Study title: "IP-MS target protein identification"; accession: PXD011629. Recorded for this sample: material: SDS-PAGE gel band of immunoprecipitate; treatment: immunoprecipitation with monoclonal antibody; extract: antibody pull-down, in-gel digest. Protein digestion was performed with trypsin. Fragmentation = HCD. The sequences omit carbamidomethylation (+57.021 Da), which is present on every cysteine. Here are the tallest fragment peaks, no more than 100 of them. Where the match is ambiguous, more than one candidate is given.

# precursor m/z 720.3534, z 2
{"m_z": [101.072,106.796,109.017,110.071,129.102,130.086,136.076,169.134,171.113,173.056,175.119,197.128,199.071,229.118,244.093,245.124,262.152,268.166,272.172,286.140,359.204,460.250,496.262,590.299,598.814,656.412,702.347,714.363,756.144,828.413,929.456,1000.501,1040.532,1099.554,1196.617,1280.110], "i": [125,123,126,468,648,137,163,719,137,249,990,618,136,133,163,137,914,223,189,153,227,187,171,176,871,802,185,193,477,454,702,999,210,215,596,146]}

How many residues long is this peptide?
Its length is 14 residues.

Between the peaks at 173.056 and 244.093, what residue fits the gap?
Observed difference: 71.037. Matching residue: alanine (A). Residue mass: 71.037.

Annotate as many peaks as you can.
175.12 (y(1)), 272.17 (y(2)), 359.20 (y(3)), 496.26 (y(4)), 714.36 (y(6)), 828.41 (y(7)), 929.46 (y(8)), 1000.50 (y(9)), 1099.55 (y(10)), 1196.62 (y(11)), 598.81 (y(11)++), 173.06 (b(2)), 244.09 (b(3)), 590.30 (y(11)-NH3++), 169.13 (int. PV-CO), 171.11 (int. VA), 197.13 (int. PV), 268.17 (int. APV), 110.07 (imm(H))

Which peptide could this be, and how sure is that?
DGAPVATNAFHSPR
P(correct): 99%

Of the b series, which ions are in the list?
b2 and b3.

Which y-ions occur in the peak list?
y1, y2, y3, y4, y6, y7, y8, y9, y10 and y11.

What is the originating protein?
GPI-anchor transamidase component PIGS (PIGS, Q96S52, Homo sapiens), residues 342 to 355.

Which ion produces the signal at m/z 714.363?
The peak at m/z 714.363 belongs to y(6), i.e. the last 6 residues (AFHSPR), charge 1+.